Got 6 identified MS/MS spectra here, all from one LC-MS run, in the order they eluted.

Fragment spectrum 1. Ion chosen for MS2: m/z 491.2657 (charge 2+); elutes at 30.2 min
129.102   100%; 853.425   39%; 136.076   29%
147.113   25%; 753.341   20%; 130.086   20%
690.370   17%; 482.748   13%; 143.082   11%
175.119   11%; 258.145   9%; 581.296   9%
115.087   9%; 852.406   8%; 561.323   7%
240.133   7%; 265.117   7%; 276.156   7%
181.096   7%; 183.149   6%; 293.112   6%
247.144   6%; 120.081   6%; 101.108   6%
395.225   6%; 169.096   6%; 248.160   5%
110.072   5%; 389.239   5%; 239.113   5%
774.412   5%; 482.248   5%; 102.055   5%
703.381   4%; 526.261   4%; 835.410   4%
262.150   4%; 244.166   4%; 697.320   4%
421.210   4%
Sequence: KYEATLEK
ID confidence: 99%
Theoretical neutral mass: 980.5179 Da
Matched intensity: 66%
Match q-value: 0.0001
Residues the ladder does not order: A4-T5
Fragment matches: 147.113: y(1), 276.156: y(2), 389.239: y(3), 561.323: y(5), 690.370: y(6), 853.425: y(7), 421.210: b(3), 835.410: b(7), 129.102: y(1)-H2O, 130.086: y(1)-NH3, 258.145: y(2)-H2O, 101.108: a(1), 482.748: prec-NH3++, 265.117: YE-CO internal, 293.112: YE internal, 102.055: Imm-E, 136.076: Imm-Y

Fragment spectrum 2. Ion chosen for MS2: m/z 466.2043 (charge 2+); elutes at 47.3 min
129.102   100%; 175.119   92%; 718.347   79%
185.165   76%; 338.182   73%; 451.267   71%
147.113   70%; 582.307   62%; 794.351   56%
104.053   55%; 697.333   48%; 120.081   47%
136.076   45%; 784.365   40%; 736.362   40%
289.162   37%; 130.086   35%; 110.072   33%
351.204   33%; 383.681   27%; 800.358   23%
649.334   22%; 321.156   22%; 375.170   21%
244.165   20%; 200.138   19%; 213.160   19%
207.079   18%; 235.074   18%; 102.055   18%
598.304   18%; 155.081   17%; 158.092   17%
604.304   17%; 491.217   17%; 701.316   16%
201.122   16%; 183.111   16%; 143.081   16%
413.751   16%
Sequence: M[Oxidation]SDMIYR
ID confidence: 99%
Theoretical neutral mass: 930.3939 Da
Matched intensity: 40%
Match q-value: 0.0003
Residues the ladder does not order: none
Fragment matches: 175.119: y(1), 338.182: y(2), 451.267: y(3), 582.307: y(4), 697.333: y(5), 784.365: y(6), 235.074: b(2), 158.092: y(1)-NH3, 321.156: y(2)-NH3, 383.681: y(6)-H2O++, 207.079: a(2), 104.053: Imm-M, 136.076: Imm-Y

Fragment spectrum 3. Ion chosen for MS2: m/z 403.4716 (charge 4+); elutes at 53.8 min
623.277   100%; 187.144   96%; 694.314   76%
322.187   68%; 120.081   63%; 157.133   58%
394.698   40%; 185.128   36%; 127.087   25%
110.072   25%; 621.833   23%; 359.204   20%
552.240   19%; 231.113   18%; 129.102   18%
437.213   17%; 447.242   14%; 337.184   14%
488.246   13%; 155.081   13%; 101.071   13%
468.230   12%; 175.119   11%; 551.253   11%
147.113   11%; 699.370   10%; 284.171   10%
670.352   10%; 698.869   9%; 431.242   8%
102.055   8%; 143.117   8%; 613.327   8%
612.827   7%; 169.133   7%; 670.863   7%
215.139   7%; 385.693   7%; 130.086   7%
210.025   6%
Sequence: TLGPVRPTTEQFHK
ID confidence: 90%
Theoretical neutral mass: 1609.8576 Da
Matched intensity: 39%
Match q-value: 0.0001
Residues the ladder does not order: T1-L2, V5-Q11
Fragment matches: 147.113: y(1), 284.171: y(2), 431.242: y(3), 621.833: y(10)++, 670.352: y(11)++, 447.242: y(11)+++, 698.869: y(12)++, 215.139: b(2), 129.102: y(1)-H2O, 130.086: y(1)-NH3, 437.213: y(7)-NH3++, 612.827: y(10)-H2O++, 187.144: a(2), 101.071: Imm-Q, 102.055: Imm-E, 110.072: Imm-H, 120.081: Imm-F, 613.327: y(10)-H2O++ isotope, 699.370: y(12)++ isotope

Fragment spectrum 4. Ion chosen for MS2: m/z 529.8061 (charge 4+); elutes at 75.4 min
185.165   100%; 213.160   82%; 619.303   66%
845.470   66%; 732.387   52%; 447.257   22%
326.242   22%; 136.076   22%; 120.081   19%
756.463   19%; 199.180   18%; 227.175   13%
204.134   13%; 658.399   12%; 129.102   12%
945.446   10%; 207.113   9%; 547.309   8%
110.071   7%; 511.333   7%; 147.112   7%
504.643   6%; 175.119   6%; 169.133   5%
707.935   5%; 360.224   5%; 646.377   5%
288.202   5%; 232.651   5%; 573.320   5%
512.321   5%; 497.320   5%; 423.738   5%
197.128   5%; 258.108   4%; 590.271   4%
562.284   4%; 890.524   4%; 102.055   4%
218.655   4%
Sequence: YAEQLPVAQIIHQKPKPR
ID confidence: 90%
Theoretical neutral mass: 2115.1953 Da
Matched intensity: 15%
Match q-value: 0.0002
Residues the ladder does not order: Y1-L5, A8-I11, H12-K14, P15-P17
Fragment matches: 175.119: y(1), 497.320: y(4), 890.524: y(7), 658.399: y(11)++, 707.935: y(12)++, 756.463: y(13)++, 504.643: y(13)+++, 207.113: a(2), 102.055: Imm-E, 110.071: Imm-H, 136.076: Imm-Y
Probably co-isolated: VIILGDSGVGK [z=2] - 147.112: y(1), 204.134: y(2), 213.160: b(2), 326.242: b(3), 360.224: y(4), 447.257: y(5), 562.284: y(6), 619.303: y(7), 732.387: y(8), 845.470: y(9)

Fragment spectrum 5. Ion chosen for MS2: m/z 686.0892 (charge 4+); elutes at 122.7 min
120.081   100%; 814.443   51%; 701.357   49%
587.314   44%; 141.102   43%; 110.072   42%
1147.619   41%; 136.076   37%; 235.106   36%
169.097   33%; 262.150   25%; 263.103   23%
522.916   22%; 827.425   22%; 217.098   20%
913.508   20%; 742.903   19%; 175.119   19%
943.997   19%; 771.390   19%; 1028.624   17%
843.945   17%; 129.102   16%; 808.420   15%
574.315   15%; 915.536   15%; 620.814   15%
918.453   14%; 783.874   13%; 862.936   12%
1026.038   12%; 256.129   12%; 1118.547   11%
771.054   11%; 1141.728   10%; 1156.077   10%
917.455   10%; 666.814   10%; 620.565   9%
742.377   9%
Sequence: FDPASSSYSLAMHSLPHVINPVESR
ID confidence: 99%
Theoretical neutral mass: 2740.3279 Da
Matched intensity: 77%
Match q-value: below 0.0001
Residues the ladder does not order: F1-D2, P3-A4, S5-Y8, S9-L10, H13-L15, P16-H17, P21-E23
Fragment matches: 175.119: y(1), 262.150: y(2), 587.314: y(5), 701.357: y(6), 814.443: y(7), 913.508: y(8), 1147.619: y(10), 574.315: y(10)++, 742.903: y(13)++, 808.420: y(14)++, 843.945: y(15)++, 943.997: y(17)++, 1156.077: y(21)++, 771.054: y(21)+++, 620.565: y(23)++++, 263.103: b(2), 235.106: a(2), 141.102: PA-CO internal, 169.097: PA internal, 256.129: PAS internal, 110.072: Imm-H, 120.081: Imm-F, 136.076: Imm-Y, 620.814: y(23)++++ isotope, 771.390: y(21)+++ isotope

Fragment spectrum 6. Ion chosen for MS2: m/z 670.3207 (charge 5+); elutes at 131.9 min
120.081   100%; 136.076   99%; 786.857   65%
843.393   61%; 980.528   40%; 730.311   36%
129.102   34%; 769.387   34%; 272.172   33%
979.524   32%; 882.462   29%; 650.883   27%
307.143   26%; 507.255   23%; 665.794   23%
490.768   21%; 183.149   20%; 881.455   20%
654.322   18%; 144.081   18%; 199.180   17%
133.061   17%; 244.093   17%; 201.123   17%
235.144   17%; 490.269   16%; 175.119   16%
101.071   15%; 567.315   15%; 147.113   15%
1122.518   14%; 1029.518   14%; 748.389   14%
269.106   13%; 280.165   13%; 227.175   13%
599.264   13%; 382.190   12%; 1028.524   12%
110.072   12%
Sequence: LSSPVTYIDQTDDNIIIETLNHEHYEC[Carbamidomethyl]K
ID confidence: 90%
Theoretical neutral mass: 3346.5664 Da
Matched intensity: 42%
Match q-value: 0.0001
Residues the ladder does not order: L1-S2, S3-Y7, I8-Q10, T11-I15, T19-E26
Fragment matches: 147.113: y(1), 307.143: y(2), 665.794: y(10)++, 730.311: y(11)++, 786.857: y(12)++, 843.393: y(13)++, 1122.518: y(18)++, 201.123: b(2), 748.389: b(7), 129.102: y(1)-H2O, 567.315: b(6)-H2O, 101.071: Imm-Q, 110.072: Imm-H, 136.076: Imm-Y

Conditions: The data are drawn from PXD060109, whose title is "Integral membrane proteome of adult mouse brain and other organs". The origin of the sample is Mus musculus. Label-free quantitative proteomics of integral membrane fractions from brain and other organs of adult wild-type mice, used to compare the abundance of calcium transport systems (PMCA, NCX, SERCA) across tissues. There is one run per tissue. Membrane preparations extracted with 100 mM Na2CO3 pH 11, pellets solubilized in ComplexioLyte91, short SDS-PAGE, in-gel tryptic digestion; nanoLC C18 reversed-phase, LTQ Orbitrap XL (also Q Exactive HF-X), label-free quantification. Sample conditions: genotype: wild type; material: intestine; extract: integral membrane fraction (carbonate-extracted); time: adult. Digestion enzyme: trypsin.